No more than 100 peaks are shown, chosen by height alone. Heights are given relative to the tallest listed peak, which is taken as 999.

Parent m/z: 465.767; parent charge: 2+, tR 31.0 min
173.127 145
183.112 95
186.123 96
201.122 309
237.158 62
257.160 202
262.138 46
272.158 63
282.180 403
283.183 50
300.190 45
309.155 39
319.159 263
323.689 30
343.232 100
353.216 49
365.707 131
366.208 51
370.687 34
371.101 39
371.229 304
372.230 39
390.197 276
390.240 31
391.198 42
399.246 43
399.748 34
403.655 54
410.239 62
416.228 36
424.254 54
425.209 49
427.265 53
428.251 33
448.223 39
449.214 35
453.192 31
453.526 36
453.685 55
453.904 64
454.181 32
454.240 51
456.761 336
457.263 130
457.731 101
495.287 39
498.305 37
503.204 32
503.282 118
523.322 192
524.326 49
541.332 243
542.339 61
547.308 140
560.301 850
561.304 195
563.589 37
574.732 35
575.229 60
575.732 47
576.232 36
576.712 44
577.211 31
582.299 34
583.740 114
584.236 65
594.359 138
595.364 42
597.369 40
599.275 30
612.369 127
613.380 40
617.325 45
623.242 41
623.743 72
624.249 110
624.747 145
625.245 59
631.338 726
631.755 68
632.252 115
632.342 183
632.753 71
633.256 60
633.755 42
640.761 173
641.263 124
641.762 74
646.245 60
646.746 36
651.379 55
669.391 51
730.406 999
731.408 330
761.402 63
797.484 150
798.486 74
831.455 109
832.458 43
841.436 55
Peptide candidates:
1) VTVAGLAGKD | very strong, 99%
Mods: none
Molecular formula: C40H71N11O14
Calculated monoisotopic mass: 929.5182 Da
Bond coverage: 9 of 9
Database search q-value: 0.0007
Taxon: Homo sapiens
Observed mass: 929.519 Da
Peptide ends: one end was not made by the enzyme
Order not fixed by the main ion series: none
Annotation: a2 173.13; b2-H2O 183.11; int GK 186.12; b2 201.12; int AGK 257.16; y2 262.14; int TVA 272.16; b3-H2O 282.18; b3-H2O 13C 283.18; b3 300.19; y3 319.16; a4 343.23; b4-H2O 353.22; y8 2+ 365.71; y8 2+ 13C 366.21; b4 371.23; b4 13C 372.23; y4 390.20; b9-H2O 2+ 390.24; y4 13C 391.20; b9 2+ 399.25; b9 2+ 13C 399.75; b5-H2O 410.24; y9 2+ 416.23; b5 428.25; precursor-H2O 2+ 456.76; precursor-H2O 2+ 13C 457.26; y5 503.28; b6-H2O 523.32; b6-H2O 13C 524.33; b6 541.33; b6 13C 542.34; y6 560.30; y6 13C 561.30; b7-H2O 594.36; b7-H2O 13C 595.36; b7 612.37; y7 631.34; y7 13C 632.34; b8-H2O 651.38; b8 669.39; y8 730.41; y8 13C 731.41; b9 797.48; b9 13C 798.49; y9 831.46; y9 13C 832.46

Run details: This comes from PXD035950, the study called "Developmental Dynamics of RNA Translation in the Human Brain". Species of origin: Homo sapiens. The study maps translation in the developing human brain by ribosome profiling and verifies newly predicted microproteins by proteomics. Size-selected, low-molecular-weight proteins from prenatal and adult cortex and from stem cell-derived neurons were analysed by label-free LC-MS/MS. Experimental condition: material: cerebral cortex; time: adult. Proteins were subjected to digestion with trypsin. MS/MS on LTQ Orbitrap Velos, fragmentation by CID.